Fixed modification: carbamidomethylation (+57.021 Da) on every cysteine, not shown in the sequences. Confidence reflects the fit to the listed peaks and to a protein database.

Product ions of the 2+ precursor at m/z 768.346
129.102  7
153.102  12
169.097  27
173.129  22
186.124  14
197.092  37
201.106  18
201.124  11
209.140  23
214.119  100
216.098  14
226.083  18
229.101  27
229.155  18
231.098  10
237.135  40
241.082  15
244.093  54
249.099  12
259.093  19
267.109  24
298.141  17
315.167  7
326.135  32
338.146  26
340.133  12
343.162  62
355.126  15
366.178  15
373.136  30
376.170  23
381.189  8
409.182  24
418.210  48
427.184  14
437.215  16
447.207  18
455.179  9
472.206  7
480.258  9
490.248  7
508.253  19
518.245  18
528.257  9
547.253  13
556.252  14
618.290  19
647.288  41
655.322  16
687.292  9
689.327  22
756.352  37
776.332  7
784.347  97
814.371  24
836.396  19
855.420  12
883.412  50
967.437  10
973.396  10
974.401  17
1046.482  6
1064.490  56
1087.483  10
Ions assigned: {"186.124": "a2", "197.092": "b2-NH3", "214.119": "b2", "315.167": "a3", "326.135": "b3-NH3", "338.146": "AEH internal", "343.162": "b3", "355.126": "NEE-H2O internal", "366.178": "EHV internal", "373.136": "NEE internal", "376.170": "PMF internal", "409.182": "AAEH internal", "418.210": "y3", "437.215": "AEHV internal", "447.207": "PMFA internal", "455.179": "b4-NH3", "472.206": "b4", "518.245": "PMFAA internal", "547.253": "y4", "618.290": "y5", "647.288": "PMFAAE internal", "689.327": "y6", "836.396": "y7", "967.437": "y8", "1046.482": "y9-H2O", "1064.490": "y9"}
Match: VNEEPMFAAEHVY [99%]
Mods: none
Theoretical neutral mass: 1534.6762 Da
Share of listed intensity explained: 47%
Cleavages seen: 9 of 12
Residues the ladder does not order: V1-N2, H11-Y13

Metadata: In terms of species, the sample is from Caenorhabditis elegans. Recorded for this sample: strain: syp-4::ha(ie29); gfp::cosa-1(meIs8); genotype: HA-tagged SYP-4, GFP-tagged COSA-1; material: meiotic nuclei from germline; time: young adult (48 hours after L1); medium: peptone-enriched nematode growth medium with E. coli OP50; treatment: bait: anti-HA antibody (SYP-4::HA); extract: anti-HA immunoprecipitation, in-gel digestion. The proteins were cleaved with chymotrypsin.